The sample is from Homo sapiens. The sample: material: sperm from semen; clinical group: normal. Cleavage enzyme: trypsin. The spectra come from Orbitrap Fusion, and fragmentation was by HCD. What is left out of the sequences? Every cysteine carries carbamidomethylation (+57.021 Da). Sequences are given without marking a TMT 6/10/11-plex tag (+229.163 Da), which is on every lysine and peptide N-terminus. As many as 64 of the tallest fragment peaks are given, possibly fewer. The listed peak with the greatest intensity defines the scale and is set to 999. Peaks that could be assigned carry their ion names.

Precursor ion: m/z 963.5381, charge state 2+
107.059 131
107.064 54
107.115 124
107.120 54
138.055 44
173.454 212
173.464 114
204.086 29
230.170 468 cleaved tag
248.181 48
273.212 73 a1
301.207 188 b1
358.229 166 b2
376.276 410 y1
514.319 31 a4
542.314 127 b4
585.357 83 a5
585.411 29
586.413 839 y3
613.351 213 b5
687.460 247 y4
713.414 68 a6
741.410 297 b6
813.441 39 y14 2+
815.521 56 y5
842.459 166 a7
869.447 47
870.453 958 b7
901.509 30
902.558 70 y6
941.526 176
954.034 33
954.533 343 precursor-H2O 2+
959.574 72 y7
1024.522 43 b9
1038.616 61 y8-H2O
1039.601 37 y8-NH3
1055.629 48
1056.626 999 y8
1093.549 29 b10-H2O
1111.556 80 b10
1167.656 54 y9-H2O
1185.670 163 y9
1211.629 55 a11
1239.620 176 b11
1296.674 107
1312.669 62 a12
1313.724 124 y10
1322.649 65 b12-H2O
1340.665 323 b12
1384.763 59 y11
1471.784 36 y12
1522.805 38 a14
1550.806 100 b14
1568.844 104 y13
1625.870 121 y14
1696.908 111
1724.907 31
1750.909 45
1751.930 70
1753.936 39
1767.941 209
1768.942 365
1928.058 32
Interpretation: AGPSAQEPGSQTPLK (confidence 0.99)
Modifications: only the fixed ones
Formula: C78[13C]8H142N20[15N]2O27
Monoisotopic mass: 1925.0624 Da
Explained intensity: 78%
Cleavages seen: 13 of 14
Organism: Homo sapiens
Observed mass: 1925.062 Da
Order not shown by the fragments: P13-L14